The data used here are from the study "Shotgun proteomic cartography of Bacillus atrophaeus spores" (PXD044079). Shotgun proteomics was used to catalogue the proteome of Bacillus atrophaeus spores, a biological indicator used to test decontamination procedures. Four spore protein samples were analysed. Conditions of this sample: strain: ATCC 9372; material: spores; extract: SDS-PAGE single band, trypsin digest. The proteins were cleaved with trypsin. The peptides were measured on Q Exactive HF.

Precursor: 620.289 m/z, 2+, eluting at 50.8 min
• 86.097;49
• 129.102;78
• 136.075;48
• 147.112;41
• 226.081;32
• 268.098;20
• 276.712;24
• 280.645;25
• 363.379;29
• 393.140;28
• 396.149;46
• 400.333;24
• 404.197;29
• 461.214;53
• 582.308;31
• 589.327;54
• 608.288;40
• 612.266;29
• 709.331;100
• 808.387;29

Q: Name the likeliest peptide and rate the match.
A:
- ENSTVTFGPC(+57.02)K (prob. 99%)

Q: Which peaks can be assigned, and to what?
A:
147.11: y1 +K
404.20: y3 +PC(+57.02)
461.21: y4 +G
608.29: y5 +F
709.33: y6 +T
808.39: y7 +V
129.10: y1-H2O
226.08: b2-H2O

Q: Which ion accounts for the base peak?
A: Peak at m/z 709.331, assigned y6: the last 6 residues (TFGPCK), charge 1+.

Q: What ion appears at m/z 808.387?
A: Peak at m/z 808.387, assigned y7: the last 7 residues (VTFGPCK), charge 1+.

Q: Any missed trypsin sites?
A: It has none.